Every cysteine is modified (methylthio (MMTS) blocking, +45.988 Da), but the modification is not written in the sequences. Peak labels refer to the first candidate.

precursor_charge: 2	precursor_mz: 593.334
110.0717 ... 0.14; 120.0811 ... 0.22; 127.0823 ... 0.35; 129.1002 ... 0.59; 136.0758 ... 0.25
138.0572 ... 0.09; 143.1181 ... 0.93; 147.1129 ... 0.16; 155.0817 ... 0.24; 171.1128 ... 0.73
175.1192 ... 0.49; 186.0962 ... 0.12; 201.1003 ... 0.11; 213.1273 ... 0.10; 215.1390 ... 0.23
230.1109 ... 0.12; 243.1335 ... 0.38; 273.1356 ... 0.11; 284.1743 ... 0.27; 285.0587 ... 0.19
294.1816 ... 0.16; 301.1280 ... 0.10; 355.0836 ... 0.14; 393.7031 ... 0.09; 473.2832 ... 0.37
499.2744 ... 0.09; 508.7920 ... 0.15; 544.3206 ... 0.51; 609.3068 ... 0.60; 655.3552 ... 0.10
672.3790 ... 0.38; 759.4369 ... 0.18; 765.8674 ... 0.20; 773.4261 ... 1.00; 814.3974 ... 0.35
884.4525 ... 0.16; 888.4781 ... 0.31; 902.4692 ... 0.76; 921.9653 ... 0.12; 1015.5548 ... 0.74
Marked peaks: y_1 at 175.1192 | y_4 at 473.2832 | y_5 at 544.3206 | y_6 at 672.3790 | y_7 at 773.4261 | y_8 at 902.4692 | y_9 at 1015.5548 | b_2 at 171.1128 | y_6-17 at 655.3552 | y_8-18 at 884.4525 | y_9-18^2 at 499.2744 | a_2 at 143.1181 | internal LE-28 at 215.1390 | internal LE at 243.1335
Sequences that fit:
  AVLETQAGQLR [99%]
Calculated monoisotopic mass: 1184.6513 Da
Matched intensity: 56%
Source protein: Atypical kinase COQ8A, mitochondrial (COQ8A, F1NGM2)
Species: Gallus gallus
Precursor neutral mass: 1184.653 Da
Residues the ladder does not order: A1-V2, G8-L10

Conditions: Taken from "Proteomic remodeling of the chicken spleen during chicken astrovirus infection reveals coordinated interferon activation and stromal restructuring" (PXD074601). Sample from Gallus gallus. Sample details: strain: specific-pathogen-free White Leghorn; material: spleen; time: 4 days post-infection. Protease: trypsin. Acquisition instrument: Q Exactive.